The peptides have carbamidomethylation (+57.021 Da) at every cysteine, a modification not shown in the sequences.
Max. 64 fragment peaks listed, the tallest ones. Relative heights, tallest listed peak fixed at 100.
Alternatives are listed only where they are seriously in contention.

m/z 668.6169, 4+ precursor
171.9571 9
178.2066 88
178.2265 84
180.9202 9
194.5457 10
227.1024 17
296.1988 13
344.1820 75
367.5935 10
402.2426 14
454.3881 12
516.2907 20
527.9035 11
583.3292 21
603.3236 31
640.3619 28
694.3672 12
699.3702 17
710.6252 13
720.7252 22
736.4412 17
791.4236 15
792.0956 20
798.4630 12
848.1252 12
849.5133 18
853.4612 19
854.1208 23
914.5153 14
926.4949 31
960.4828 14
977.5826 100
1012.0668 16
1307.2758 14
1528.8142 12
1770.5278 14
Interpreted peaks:
m/z 402.2426: y_3 +INR
m/z 516.2907: y_4 +N
m/z 603.3236: y_5 +S
m/z 960.4828: y_7 +DK[+114.0429]
m/z 791.4236: y_20 3+
m/z 853.4612: y_21 3+ +W
Call: IWNVHSVLNVLHSLVDK[+114.0429]SNINR
Certainty: fairly high, 90%
Other contenders: -
Modifications: a diglycine remnant of ubiquitin on K17; Precursor error: +1.2 ppm; Share of listed intensity explained: 13%; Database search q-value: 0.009; Protein: Eukaryotic translation initiation factor 3 subunit L (EIF3L, Q9Y262); Taxon: Homo sapiens; Observed mass: 2670.438 Da; Residues whose order the peaks leave open: N3-V15, D16-K17, I20-R22

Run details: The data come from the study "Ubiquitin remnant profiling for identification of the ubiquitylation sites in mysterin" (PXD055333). The sample originates from Homo sapiens. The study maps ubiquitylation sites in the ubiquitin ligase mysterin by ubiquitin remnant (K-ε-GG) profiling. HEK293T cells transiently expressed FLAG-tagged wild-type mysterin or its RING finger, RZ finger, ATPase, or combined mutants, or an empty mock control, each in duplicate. Experimental condition: strain: HEK293T; material: cells; genotype: mysterin wild type overexpression; extract: K-ε-GG ubiquitin remnant peptide enrichment. The peptides come from proteins digested with trypsin. These are HCD spectra acquired on Orbitrap Fusion Lumos.